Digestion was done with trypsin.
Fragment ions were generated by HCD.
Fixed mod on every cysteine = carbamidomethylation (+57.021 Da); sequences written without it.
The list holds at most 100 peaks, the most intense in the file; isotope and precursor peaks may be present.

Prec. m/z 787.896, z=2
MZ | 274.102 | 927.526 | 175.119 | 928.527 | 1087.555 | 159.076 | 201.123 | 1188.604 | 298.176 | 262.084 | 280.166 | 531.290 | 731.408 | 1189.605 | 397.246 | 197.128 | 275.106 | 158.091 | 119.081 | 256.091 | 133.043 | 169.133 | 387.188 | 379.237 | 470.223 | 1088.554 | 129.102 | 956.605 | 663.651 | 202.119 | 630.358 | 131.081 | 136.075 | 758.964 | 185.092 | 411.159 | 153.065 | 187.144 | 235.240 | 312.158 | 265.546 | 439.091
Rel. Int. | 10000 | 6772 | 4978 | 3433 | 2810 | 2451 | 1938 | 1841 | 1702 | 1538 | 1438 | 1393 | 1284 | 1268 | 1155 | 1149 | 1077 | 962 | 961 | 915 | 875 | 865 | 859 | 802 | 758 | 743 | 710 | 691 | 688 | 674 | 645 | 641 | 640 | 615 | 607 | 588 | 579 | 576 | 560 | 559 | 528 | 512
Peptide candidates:
- TGDLTCPVTVLQDR (99%)
Modifications: only the fixed ones
Chemical formula: C65H111N19O24S
Calculated mass: 1573.7770 Da
Intensity explained: 84%
Cleavages seen: 9 of 13
Order not fixed by the main ion series: T1-G2, P7-V8, L11-D13
Peak identities:
131.081 a2
133.043 immonium C(cam)
158.091 y1-NH3
159.076 b2
169.133 int(PV-CO)
175.119 y1
197.128 int(PV)
201.123 int(VT)
256.091 b3-H2O
262.084 int(TC)
274.102 b3
275.106 b3 M+1
280.166 int(PVT-H2O)
298.176 int(PVT)
387.188 b4
397.246 int(PVTV)
470.223 b5-H2O
531.290 y4
630.358 y5
731.408 y6
927.526 y8
928.527 y8 M+1
1087.555 y9
1088.554 y9 M+1
1188.604 y10
1189.605 y10 M+1